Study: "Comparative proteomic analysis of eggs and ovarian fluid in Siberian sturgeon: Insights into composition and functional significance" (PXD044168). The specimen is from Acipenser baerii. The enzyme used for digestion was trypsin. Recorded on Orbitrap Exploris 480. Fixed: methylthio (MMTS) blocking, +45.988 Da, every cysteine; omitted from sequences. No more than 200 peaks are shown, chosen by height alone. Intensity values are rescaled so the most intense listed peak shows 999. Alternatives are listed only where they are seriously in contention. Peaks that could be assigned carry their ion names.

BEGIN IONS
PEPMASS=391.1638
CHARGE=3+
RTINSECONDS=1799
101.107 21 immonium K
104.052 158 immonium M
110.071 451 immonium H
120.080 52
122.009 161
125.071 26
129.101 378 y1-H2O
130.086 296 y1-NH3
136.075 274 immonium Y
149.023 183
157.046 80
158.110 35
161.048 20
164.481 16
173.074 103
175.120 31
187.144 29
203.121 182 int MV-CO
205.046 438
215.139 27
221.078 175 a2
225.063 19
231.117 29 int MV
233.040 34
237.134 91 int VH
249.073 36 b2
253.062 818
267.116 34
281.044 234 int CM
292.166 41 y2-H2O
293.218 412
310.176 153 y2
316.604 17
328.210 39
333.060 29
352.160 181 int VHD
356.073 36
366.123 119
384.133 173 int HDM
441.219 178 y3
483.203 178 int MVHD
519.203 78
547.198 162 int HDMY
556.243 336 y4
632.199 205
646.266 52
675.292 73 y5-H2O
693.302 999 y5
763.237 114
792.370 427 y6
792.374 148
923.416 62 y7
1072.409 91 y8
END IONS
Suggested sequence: VCMVHDMYK (0.99)
Elemental formula: C49H78N12O13S4 | Mass error: +0.1 ppm | Backbone bonds with an ion: 7 of 8